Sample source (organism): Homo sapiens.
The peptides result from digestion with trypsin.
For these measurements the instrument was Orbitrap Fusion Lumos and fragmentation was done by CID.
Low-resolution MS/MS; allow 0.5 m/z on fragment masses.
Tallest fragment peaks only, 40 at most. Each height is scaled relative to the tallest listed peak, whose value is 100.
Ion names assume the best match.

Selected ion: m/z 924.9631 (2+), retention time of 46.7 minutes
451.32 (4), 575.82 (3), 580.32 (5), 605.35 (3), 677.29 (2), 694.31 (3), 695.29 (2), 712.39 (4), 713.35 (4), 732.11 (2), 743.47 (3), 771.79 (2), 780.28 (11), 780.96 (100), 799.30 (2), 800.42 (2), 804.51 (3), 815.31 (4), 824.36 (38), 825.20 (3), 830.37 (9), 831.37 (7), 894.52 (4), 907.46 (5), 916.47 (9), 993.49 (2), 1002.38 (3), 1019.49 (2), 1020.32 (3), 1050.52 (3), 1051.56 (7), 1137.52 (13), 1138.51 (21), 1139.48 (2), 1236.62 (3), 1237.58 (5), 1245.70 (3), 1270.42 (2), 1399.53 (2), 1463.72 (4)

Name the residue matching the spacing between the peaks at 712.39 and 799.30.
The residue mass of serine (S) is 87.03, which matches the gap of 86.91.

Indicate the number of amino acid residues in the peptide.
Residue count: 14.

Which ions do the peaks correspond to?
451.32: y1 | 580.32: y2 | 743.47: y3 | 830.37: y4 | 993.49: y5 | 1050.52: y6 | 1137.52: y7 | 1236.62: y8 | 780.28: y11 2+ | 824.36: y12 2+ | 712.39: b7 | 799.30: b8 | 1019.49: b10 | 694.31: b7-H2O | 1002.38: b10-NH3

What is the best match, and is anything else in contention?
1. TTSPPEVSGYSYEK(+304.21)	0.99

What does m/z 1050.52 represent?
m/z 1050.52, ion y6, the last 6 residues (GYSYEK), charge 1+.